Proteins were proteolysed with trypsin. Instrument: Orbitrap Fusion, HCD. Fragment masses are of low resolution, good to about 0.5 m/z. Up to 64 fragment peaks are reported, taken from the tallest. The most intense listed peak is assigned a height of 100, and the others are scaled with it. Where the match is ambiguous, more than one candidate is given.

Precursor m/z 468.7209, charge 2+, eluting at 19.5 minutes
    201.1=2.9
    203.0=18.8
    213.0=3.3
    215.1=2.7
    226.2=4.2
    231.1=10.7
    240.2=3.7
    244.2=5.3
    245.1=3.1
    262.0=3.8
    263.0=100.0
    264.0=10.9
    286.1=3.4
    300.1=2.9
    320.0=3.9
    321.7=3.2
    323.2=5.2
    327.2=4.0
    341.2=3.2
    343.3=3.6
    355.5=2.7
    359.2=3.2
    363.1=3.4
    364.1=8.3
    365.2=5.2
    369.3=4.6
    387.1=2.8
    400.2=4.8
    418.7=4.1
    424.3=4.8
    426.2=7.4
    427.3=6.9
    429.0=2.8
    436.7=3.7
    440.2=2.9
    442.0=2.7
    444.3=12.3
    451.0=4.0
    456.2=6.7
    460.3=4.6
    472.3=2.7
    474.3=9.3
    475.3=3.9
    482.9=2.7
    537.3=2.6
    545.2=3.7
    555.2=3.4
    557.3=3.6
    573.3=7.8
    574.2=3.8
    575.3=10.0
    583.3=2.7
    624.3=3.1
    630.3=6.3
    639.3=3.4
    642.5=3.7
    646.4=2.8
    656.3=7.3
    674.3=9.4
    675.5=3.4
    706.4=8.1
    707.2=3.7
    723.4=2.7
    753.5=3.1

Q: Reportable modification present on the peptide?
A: Modified: yes (oxidation on M8).

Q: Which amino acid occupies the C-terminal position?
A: Methionine (M).

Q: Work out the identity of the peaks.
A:
203.0 → a2
213.0 → b2-18
231.1 → b2
263.0 → y2
341.2 → b3-18
359.2 → b3
364.1 → y3
456.2 → b4-18
474.3 → b4
475.3 → b4 M+1
573.3 → b5
574.2 → b5 M+1
656.3 → b6-18
674.3 → b6
675.5 → b6 M+1
706.4 → y6
707.2 → y6 M+1

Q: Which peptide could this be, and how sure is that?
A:
1. TEKDVTPM[Oxidation]: 99%

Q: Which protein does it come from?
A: Large ribosomal subunit protein uL3z (ARP1, P17094), residues 305 to 312 (other genes whose proteins hold it: 3).

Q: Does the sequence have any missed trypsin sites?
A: 1, after K3.

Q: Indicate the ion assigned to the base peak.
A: It is y2 at m/z 263.0: the last 2 residues (PM), charge 1+.

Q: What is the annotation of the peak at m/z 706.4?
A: m/z 706.4 = y6; the last 6 residues (KDVTPM), charge 1+.